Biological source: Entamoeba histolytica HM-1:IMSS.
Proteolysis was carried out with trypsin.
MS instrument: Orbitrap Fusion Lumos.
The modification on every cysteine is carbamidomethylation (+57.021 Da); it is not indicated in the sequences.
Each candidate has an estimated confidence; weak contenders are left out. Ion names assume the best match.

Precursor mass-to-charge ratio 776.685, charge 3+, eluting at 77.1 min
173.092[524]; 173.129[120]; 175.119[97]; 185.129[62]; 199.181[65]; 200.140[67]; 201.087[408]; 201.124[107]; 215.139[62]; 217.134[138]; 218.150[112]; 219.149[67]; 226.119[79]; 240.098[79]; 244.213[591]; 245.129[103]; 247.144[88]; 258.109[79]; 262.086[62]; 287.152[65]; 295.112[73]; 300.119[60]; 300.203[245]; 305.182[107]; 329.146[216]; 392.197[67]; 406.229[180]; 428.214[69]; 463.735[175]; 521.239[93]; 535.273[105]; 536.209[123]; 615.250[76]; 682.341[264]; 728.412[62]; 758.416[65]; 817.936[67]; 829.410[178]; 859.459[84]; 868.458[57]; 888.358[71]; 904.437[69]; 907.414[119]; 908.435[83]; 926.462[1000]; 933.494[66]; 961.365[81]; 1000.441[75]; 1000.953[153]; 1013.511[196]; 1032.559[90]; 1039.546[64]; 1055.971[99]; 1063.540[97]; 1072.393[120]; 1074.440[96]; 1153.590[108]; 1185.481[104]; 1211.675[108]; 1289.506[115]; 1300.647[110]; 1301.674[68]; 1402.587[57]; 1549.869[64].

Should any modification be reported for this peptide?
No, none to report.

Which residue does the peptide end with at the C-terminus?
K, lysine.

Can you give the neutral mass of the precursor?
It is 2327.033 Da, since (m/z − 1.00728) × 3 gives that value.

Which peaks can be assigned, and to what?
173.09 a2 | 200.14 y2-H2O | 201.09 b2 | 201.12 y2-NH3 | 217.13 int(PF-CO) | 218.15 y2 | 240.10 int(EQ-H2O) | 245.13 int(PF) | 258.11 int(EQ) | 305.18 y3 | 329.15 b3 | 392.20 int(PFF) | 406.23 y4 | 463.74 y8^2+ | 521.24 int(PFFE) | 535.27 y5 | 682.34 y6 | 829.41 y7 | 907.41 y15^2+ | 926.46 y8 | 1039.55 y9 | 1153.59 y10 | 1289.51 b10 | 1300.65 y11 | 1402.59 b11

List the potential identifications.
AEQWCSEHFNIPFFETSAK
Chance of being right: 99%

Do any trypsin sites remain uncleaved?
None present.